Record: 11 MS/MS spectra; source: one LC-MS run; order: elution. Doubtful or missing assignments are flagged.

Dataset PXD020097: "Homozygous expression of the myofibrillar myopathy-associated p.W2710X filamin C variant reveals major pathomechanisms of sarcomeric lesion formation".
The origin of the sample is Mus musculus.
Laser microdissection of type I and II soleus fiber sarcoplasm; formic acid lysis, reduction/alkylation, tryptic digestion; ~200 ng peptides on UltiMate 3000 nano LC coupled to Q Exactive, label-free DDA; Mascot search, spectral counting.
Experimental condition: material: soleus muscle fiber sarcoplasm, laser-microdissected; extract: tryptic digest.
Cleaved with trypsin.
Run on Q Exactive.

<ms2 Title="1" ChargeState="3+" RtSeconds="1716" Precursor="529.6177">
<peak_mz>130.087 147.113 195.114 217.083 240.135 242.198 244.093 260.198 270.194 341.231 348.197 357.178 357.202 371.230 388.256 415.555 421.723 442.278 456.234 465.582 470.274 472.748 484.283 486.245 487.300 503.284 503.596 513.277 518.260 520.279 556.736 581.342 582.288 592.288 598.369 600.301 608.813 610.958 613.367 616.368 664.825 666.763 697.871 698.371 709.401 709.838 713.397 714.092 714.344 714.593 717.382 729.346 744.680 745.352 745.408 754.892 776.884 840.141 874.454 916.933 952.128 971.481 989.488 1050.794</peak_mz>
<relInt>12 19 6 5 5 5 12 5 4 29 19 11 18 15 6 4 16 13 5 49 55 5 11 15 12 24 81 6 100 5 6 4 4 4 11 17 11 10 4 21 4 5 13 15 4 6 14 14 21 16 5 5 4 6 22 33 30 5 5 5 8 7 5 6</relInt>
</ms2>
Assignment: no reliable match

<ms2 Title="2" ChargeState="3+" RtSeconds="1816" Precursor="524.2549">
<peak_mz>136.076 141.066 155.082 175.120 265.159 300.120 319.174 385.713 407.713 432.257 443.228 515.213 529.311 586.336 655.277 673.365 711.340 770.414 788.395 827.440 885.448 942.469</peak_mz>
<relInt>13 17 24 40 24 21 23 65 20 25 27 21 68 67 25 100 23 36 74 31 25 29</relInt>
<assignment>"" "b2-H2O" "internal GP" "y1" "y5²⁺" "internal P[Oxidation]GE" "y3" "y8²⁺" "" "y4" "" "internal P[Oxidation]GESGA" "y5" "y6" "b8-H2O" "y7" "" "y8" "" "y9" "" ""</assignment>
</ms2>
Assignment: GTP[Oxidation]GESGAAGPSGPIGSR - speculative, 35%

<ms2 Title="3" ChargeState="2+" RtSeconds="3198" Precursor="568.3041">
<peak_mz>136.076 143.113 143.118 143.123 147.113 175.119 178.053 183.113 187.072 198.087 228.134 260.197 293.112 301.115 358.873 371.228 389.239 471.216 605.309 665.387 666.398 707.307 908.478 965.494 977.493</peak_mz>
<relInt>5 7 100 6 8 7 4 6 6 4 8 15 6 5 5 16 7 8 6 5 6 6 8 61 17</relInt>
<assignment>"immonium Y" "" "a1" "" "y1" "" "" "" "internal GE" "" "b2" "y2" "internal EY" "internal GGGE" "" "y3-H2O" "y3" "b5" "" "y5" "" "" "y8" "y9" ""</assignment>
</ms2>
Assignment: [Carbamidomethyl]-IGGGEYIELK - fair, 75%

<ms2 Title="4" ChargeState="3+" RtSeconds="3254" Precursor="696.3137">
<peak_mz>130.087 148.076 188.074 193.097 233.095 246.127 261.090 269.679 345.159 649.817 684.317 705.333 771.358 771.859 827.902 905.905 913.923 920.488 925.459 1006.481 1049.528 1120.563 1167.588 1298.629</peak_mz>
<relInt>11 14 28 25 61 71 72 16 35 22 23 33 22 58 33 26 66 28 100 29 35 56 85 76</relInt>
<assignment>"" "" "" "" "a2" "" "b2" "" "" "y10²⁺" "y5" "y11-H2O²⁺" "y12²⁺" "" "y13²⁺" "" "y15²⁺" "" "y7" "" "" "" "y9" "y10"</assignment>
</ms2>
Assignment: MEGDLNEMEIQLNH[Carbamidomethyl]SNR - speculative, 35%

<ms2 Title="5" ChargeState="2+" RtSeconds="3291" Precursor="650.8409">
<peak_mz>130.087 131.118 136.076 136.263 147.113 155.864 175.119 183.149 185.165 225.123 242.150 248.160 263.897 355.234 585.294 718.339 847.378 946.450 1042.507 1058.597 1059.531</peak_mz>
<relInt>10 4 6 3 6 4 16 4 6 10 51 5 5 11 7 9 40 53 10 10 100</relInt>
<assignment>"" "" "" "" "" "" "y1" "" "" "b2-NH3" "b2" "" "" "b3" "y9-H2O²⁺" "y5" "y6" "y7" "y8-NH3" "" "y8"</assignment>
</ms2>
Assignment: IQLVEEE[Carbamidomethyl]LDR - speculative, 25%; IQLVEE[Carbamidomethyl]ELDR - speculative, 25%; IQLVEEELD[Carbamidomethyl]R - speculative, 20%
Too few site-determining ions to place the modification firmly.

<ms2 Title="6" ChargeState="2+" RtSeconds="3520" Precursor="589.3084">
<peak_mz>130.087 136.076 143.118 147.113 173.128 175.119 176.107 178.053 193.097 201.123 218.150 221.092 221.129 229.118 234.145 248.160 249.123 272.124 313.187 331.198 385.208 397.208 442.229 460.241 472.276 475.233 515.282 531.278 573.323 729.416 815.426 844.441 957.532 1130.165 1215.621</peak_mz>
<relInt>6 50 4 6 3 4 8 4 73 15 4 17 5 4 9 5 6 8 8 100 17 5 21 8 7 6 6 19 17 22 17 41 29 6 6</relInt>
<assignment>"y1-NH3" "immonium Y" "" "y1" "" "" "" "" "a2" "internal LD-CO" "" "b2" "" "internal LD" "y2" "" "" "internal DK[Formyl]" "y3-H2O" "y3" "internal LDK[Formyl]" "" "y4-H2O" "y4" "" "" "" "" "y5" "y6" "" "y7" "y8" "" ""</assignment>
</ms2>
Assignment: GYLDK[Formyl]LEPSK - good, 90%
Precursor error: -0.3 ppm
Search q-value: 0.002

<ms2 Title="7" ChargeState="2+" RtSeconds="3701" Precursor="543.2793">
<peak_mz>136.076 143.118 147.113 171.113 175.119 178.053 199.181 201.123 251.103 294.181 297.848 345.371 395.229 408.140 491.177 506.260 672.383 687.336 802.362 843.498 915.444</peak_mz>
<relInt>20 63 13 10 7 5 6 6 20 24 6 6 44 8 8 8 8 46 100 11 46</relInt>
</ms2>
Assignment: no reliable match

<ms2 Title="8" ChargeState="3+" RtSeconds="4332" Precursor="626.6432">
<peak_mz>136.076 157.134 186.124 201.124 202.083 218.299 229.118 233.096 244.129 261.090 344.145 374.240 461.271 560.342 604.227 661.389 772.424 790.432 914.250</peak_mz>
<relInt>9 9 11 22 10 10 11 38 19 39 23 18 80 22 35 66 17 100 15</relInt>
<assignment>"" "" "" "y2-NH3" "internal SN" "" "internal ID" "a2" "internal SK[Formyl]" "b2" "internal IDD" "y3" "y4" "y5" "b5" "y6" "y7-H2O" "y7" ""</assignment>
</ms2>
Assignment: MEIDDLASNVETVSK[Formyl]AK - tentative, 40%

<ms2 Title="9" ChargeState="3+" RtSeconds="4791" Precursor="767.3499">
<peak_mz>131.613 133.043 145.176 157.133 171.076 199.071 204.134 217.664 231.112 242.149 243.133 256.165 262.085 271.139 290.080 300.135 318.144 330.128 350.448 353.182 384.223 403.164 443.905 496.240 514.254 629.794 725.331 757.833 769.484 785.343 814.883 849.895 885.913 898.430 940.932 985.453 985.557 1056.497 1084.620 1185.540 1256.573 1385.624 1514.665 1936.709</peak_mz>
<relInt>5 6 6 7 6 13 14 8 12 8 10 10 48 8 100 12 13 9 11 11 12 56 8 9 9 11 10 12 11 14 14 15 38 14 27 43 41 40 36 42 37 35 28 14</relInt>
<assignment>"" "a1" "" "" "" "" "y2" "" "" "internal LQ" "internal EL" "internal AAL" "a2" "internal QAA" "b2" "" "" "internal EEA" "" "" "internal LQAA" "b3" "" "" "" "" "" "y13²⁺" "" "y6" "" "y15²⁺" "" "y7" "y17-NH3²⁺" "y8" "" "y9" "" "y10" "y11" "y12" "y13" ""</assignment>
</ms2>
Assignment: C[Carbamidomethyl]ELQAALEEAEASLEH[Carbamidomethyl]EEGK - tentative, 40%; C[Carbamidomethyl]ELQAALEEAEASLEHEE[Carbamidomethyl]GK - speculative, 10%; C[Carbamidomethyl]ELQAALEEAEASLEHE[Carbamidomethyl]EGK - speculative, 10%; C[Carbamidomethyl]ELQAALEEAEASLE[Carbamidomethyl]HEEGK - speculative, 10%
Too few site-determining ions to place the modification firmly.

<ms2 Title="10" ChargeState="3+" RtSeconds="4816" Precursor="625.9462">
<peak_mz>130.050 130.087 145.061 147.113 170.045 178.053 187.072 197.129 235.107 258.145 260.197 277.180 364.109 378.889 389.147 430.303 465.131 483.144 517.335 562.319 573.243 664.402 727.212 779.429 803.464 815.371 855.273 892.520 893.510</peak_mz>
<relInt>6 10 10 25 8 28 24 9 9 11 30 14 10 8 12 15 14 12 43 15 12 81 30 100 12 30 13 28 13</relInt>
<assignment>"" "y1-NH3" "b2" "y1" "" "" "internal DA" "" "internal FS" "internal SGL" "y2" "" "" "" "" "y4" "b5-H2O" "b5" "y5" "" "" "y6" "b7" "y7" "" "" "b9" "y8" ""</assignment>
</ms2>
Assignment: SGEGQEDAGELDFSGLLK with an aluminium ion in place of three protons (+23.958 Da); the site is not settled - good, 90%

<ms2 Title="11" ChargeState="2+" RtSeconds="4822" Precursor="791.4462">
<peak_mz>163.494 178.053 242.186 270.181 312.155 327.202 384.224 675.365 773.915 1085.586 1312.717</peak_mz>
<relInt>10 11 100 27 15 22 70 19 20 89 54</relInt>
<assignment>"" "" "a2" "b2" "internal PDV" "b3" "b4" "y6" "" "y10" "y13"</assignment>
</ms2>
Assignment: [Carbamidomethyl]-VLGGLPDVVTIQEGK - tentative, 40%